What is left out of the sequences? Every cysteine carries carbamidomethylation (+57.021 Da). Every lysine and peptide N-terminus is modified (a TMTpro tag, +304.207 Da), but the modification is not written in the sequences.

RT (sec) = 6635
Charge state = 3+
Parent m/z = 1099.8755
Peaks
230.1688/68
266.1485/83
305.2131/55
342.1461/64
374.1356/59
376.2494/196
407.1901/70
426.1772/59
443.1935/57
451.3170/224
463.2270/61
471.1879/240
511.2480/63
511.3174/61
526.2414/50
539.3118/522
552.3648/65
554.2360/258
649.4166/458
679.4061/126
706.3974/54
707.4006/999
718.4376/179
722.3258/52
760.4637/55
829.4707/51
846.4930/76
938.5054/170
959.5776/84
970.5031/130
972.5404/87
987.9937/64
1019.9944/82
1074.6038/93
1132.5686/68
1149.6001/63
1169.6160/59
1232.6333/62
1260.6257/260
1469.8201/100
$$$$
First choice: AYPAPPACQPPM[Oxidation]EPANLDLQS[Phospho]PTK
Confidence in the match: 99%
Chemical formula: C130[13C]14H228N31[15N]4O46PS2 | Monoisotopic mass: 3296.6108 Da | Mass error: -1.9 ppm | Explained intensity: 83% | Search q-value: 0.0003 | Neutral mass: 3296.605 Da | Order not shown by the fragments: P3-A4, P5-A7, P10-S21
Peaks accounted for:
- b4, 707.4006
- b2, 539.3118
- y3, 649.4166
- b9, 1260.6257
- PPACQ internal, 554.2360
- PPM[Oxidation]E internal, 471.1879
- y1, 451.3170
- b1, 376.2494
- y4-98, 718.4376
- y15-98^2, 970.5031
- a4, 679.4061
- y11-98, 1469.8201
- y7-98, 1074.6038
- b7, 972.5404
- y6-98, 959.5776
- PAP internal, 266.1485
- y5-98, 846.4930
- b8, 1132.5686
- y2, 552.3648
- PPM[Oxidation] internal, 342.1461
- PANLD internal, 511.2480
- a9, 1232.6333
- a2, 511.3174
- PM[Oxidation]E internal, 374.1356
- PPAC internal, 426.1772
- intact tag, 305.2131

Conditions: Conditions of this sample: fraction: 1. enzyme=trypsin. Which fragmentation method? HCD.